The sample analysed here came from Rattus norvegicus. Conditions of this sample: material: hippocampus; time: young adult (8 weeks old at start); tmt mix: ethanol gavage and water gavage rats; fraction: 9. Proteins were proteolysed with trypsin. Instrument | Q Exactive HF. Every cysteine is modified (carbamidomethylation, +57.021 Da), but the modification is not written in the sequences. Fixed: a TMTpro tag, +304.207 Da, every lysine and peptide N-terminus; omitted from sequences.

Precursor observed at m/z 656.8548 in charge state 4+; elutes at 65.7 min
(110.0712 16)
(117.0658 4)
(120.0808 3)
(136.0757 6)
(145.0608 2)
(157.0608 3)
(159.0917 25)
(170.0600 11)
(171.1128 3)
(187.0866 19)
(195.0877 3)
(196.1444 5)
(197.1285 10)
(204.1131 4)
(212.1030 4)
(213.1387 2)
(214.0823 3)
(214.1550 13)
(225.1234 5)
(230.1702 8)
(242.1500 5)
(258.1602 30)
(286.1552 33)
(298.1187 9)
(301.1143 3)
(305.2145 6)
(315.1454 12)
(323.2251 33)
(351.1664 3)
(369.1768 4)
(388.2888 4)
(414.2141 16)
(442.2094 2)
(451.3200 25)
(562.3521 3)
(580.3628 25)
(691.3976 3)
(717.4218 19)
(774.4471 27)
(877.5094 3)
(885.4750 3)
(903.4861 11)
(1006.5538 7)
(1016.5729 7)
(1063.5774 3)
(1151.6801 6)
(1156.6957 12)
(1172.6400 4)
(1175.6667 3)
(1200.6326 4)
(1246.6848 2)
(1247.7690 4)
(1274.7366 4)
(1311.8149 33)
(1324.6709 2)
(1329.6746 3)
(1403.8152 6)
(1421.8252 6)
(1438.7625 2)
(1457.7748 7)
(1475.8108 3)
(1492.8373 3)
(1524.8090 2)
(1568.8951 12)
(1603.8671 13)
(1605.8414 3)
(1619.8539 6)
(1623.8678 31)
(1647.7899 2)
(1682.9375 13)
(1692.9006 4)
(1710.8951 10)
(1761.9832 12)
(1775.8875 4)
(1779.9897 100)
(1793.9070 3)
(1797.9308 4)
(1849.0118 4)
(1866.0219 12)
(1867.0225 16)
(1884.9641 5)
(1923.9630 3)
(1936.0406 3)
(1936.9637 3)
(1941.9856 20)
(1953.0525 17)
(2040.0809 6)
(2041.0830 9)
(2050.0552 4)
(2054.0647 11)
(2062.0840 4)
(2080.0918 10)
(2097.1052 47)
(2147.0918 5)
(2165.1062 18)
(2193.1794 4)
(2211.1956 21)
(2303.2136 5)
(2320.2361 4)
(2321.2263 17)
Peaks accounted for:
110.07 immonium H
120.08 immonium F
159.09 immonium W
305.21 tag ion
451.32 y1
562.35 y2-H2O
580.36 y2
717.42 y3
774.45 y4
885.48 y5-H2O
903.49 y5
1016.57 y6
1246.68 b9
1457.77 y10-H2O
1475.81 y10
1775.89 y14-H2O
1793.91 y14
Leading candidate: VWQLGSSSPNFTLEGHEK (99%)
Elemental formula: C106[13C]14H184N26[15N]4O35 | Theoretical neutral mass: 2623.3891 Da | Mass error: +0.4 ppm | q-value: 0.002 | Neutral mass: 2623.390 Da | Order taken from the database: V1-L4, G5-S8, N10-T12